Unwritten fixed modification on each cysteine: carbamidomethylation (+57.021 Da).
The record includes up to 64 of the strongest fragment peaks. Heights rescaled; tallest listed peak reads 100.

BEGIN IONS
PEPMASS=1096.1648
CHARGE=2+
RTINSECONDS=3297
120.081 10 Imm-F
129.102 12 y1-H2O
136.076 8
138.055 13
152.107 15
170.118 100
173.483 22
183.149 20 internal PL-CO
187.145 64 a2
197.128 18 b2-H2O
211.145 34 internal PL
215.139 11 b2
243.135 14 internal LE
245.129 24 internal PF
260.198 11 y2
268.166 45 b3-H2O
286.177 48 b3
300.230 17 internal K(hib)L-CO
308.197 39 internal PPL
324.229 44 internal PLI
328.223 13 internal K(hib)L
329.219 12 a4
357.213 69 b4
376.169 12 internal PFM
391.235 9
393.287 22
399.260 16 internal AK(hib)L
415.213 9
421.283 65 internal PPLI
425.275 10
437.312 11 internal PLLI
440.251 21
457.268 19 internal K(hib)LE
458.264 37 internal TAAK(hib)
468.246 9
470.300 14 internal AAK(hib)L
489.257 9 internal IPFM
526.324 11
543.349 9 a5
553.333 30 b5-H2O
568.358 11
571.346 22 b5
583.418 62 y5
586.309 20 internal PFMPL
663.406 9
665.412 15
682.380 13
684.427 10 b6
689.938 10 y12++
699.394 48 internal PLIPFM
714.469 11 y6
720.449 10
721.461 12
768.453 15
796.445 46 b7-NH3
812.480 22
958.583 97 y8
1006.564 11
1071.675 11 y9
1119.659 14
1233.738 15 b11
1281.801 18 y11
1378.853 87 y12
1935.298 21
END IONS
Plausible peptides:
  LTAAK(hib)LEPPLIPFMPLLIK (high, 90%)
PTMs: hydroxyisobutyrylation on K5
Formula: C107H179N21O25S
Theoretical neutral mass: 2190.3102 Da
Bond coverage: 12 of 18
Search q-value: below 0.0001
Protein match: Rap guanine nucleotide exchange factor 4 (Rapgef4, Q9EQZ6)
Neutral mass: 2190.315 Da

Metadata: The sample comes from Mus musculus. The study examines how lactate accumulating during the ischemia stage of ischemic stroke affects brain injury through protein lysine lactylation. Label-free proteome and lactylproteome profiling compared mouse ischemic cortex from sham mice, mice after 6 h ischemia, and mice after 1.5 h ischemia plus 24 h reperfusion, with three replicates per group. Enzyme: trypsin. Data were collected with HCD fragmentation on Q Exactive Plus.